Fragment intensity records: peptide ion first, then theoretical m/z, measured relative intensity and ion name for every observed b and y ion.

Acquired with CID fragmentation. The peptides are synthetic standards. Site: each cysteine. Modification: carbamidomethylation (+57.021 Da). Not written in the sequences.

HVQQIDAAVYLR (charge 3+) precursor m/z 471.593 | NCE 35
175.119,2% [y1]
247.130,4% [b4^2+]
275.671,13% [y4^2+]
288.203,12% [y2]
303.672,22% [b5^2+]
311.190,9% [y5^2+]
346.708,10% [y6^2+]
361.185,18% [b6^2+]
365.193,2% [b3]
396.704,42% [b7^2+]
404.222,5% [y7^2+]
432.222,62% [b8^2+]
451.266,100% [y3]
460.764,2% [y8^2+]
481.756,14% [b9^2+]
493.252,25% [b4]
550.335,73% [y4]
563.288,10% [b10^2+]
606.336,23% [b5]
619.830,11% [b11^2+]
621.372,29% [y5]
692.409,15% [y6]
721.363,15% [b6]
792.400,18% [b7]
807.436,23% [y7]
863.437,23% [b8]
962.505,2% [b9]

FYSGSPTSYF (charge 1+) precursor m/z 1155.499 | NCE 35
398.171,2% [b3]
416.182,2% [y3]
517.229,3% [y4]
542.225,3% [b5]
614.282,100% [y5]
639.277,2% [b6]
701.314,8% [y6]
740.325,12% [b7]
758.336,6% [y7]
827.357,25% [b8]
845.368,26% [y8]
990.420,64% [b9]
1008.431,3% [y9]

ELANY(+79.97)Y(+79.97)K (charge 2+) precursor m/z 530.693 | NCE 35
243.134,9% [b2]
314.171,6% [b3]
374.111,15% [y4^2+]
390.142,21% [y2]
409.630,100% [y5^2+]
428.214,9% [b4]
466.172,13% [y6^2+]
633.172,36% [y3]
671.244,6% [b5]
747.215,51% [y4]
818.252,41% [y5]
914.273,12% [b6]
931.336,5% [y6]

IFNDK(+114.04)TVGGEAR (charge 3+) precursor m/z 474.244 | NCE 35
246.156,4% [y2]
261.160,8% [b2]
294.659,9% [y6^2+]
345.182,2% [y7^2+]
366.687,1% [b5^2+]
375.199,4% [y3]
417.211,5% [b6^2+]
432.220,14% [y4]
466.251,3% [y8^2+]
466.745,13% [b7^2+]
489.242,100% [y5]
490.230,29% [b4]
495.256,6% [b8^2+]
523.767,5% [b9^2+]
580.786,30% [y10^2+]
588.310,11% [y6]
654.321,16% [y11^2+]
689.358,2% [y7]
732.367,4% [b5]
833.415,5% [b6]

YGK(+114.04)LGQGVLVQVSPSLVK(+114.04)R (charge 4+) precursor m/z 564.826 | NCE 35
175.119,2% [y1]
258.666,2% [y3^2+]
315.208,3% [y4^2+]
358.724,5% [y5^2+]
381.201,8% [b6^2+]
407.251,47% [y6^2+]
409.711,9% [b7^2+]
417.257,7% [y2]
447.273,11% [y11^3+]
450.767,30% [y7^2+]
459.246,22% [b8^2+]
463.230,6% [b3]
480.296,6% [y12^3+]
499.303,4% [y13^3+]
500.301,13% [y8^2+]
516.325,33% [y3]
541.990,6% [y14^3+]
576.314,8% [b4]
598.691,5% [y16^3+]
613.864,38% [y10^2+]
629.409,18% [y4]
633.336,5% [b5]
670.406,100% [y11^2+]
678.885,11% [b12^2+]
679.404,8% [y17^3+]
694.728,2% [b18^3+]
698.411,5% [y18^3+]
716.441,6% [y5]
719.941,9% [y12^2+]
722.401,10% [b13^2+]
748.451,33% [y13^2+]
761.394,9% [b6]
812.481,2% [y14^2+]
813.494,26% [y6]
814.444,13% [b15^2+]
818.416,4% [b7]
840.991,1% [y15^2+]
870.986,2% [b16^2+]
900.526,9% [y7]
917.484,9% [b8]
999.595,3% [y8]
1030.568,3% [b9]

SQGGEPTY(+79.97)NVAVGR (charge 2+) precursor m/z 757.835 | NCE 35
232.140,7% [y2]
273.119,3% [b3]
330.141,3% [b4]
331.209,6% [y3]
402.246,11% [y4]
429.697,5% [y7^2+]
459.183,18% [b5]
480.221,1% [y8^2+]
501.314,5% [y5]
528.747,27% [y9^2+]
556.236,2% [b6]
593.269,5% [y10^2+]
615.357,7% [y6]
621.779,2% [y11^2+]
650.290,21% [y12^2+]
657.284,5% [b7]
714.319,10% [y13^2+]
858.387,3% [y7]
900.313,3% [b8]
959.435,2% [y8]
1014.356,2% [b9]
1056.487,100% [y9]
1113.425,8% [b10]
1184.462,3% [b11]
1185.530,3% [y10]
1242.551,5% [y11]
1283.530,13% [b12]
1299.573,12% [y12]
1340.552,1% [b13]

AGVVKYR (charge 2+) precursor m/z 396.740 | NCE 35
129.066,8% [b2]
175.119,9% [y1]
228.134,45% [b3]
283.176,24% [y4^2+]
327.203,11% [b4]
332.711,54% [y5^2+]
338.182,47% [y2]
361.221,81% [y6^2+]
455.298,1% [b5]
466.277,97% [y3]
565.346,100% [y4]
618.361,4% [b6]
664.414,7% [y5]
721.436,3% [y6]

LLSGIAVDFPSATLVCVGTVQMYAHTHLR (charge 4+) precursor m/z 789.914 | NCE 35
314.207,1% [b3]
371.229,3% [b4]
484.313,9% [b5]
526.310,1% [y4]
555.350,7% [b6]
558.273,5% [y14^3+]
578.788,2% [y9^2+]
591.296,5% [y15^3+]
628.322,15% [y10^2+]
628.991,6% [y16^3+]
654.419,13% [b7]
662.673,4% [y17^3+]
663.369,4% [y5]
678.846,4% [y11^2+]
686.352,3% [y18^3+]
707.356,44% [y12^2+]
734.406,4% [y6]
747.714,39% [y20^3+]
756.891,22% [y13^2+]
769.445,11% [b8]
796.737,7% [y21^3+]
835.079,10% [y22^3+]
836.906,69% [y14^2+]
868.102,14% [y23^3+]
886.440,100% [y15^2+]
891.781,20% [y24^3+]
897.469,2% [y7]
916.514,9% [b9]
929.475,4% [y25^3+]
942.982,20% [y16^2+]
948.483,3% [y26^3+]
977.493,27% [y27^3+]
993.506,20% [y17^2+]
994.845,5% [b28^3+]
1028.509,1% [y8]
1029.025,7% [y18^2+]
1072.541,11% [y19^2+]
1100.599,2% [b11]
1121.067,38% [y20^2+]
1171.636,3% [b12]
1194.601,4% [y21^2+]
1252.115,9% [y22^2+]
1255.636,6% [y10]
1272.683,4% [b13]
1301.649,1% [y23^2+]
1385.767,3% [b14]

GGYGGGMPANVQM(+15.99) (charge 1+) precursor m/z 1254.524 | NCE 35
507.223,2% [y4]
580.218,1% [b7]
675.313,100% [y6]
677.271,2% [b8]
748.308,10% [b9]
806.354,8% [y7]
862.351,10% [b10]
863.375,6% [y8]
920.396,9% [y9]
961.420,53% [b11]
977.418,19% [y10]
1089.478,43% [b12]
1140.481,10% [y11]
1197.503,2% [y12]

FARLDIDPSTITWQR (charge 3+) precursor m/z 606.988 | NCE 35
295.656,7% [y4^2+]
303.178,10% [y2]
402.722,10% [y6^2+]
416.222,21% [b7^2+]
464.748,7% [b8^2+]
489.257,48% [y3]
494.764,69% [y8^2+]
508.264,14% [b9^2+]
552.278,7% [y9^2+]
558.788,34% [b10^2+]
590.305,100% [y4]
615.330,24% [b11^2+]
665.854,66% [b12^2+]
703.389,28% [y5]
716.409,14% [b6]
758.893,7% [b13^2+]
804.436,17% [y6]
822.923,10% [b14^2+]
831.436,72% [b7]
836.444,7% [y14^2+]
891.468,7% [y7]
988.521,7% [y8]
1015.521,10% [b9]
1116.568,10% [b10]